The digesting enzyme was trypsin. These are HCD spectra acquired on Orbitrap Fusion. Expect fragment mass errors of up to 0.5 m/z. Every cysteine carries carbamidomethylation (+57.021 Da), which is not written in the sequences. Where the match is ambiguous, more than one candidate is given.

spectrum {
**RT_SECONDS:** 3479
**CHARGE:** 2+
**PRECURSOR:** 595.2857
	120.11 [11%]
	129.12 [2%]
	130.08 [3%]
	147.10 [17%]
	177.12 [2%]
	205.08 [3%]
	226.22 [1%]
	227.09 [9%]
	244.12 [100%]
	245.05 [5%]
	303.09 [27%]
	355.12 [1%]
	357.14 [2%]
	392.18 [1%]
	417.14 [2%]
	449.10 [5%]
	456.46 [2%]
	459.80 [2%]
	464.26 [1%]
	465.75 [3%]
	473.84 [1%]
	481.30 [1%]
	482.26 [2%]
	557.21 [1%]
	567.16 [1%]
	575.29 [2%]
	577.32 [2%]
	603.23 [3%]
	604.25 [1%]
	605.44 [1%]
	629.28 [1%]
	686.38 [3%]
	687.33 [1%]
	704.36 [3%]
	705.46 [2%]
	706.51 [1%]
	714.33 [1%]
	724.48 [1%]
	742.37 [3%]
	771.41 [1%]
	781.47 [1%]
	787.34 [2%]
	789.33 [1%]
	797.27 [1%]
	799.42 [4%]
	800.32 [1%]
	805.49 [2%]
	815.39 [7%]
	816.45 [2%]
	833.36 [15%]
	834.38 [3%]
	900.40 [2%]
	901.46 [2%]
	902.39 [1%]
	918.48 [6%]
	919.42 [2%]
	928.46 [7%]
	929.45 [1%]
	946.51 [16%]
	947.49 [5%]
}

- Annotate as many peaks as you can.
  129.12 y1-H2O
130.08 y1-NH3
147.10 y1
205.08 b2
227.09 y2-NH3
244.12 y2
357.14 y3
575.29 a6
603.23 b6
604.25 b6 iso1
686.38 b7-H2O
687.33 b7-H2O iso1
704.36 b7
705.46 b7 iso1
815.39 b8-H2O
816.45 b8-H2O iso1
833.36 b8
834.38 b8 iso1
918.48 a9
928.46 b9-H2O
929.45 b9-H2O iso1
946.51 b9
947.49 b9 iso1

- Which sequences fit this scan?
    FGFGGHTEIPQ - very high, 99%

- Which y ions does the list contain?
  y1, y2 and y3.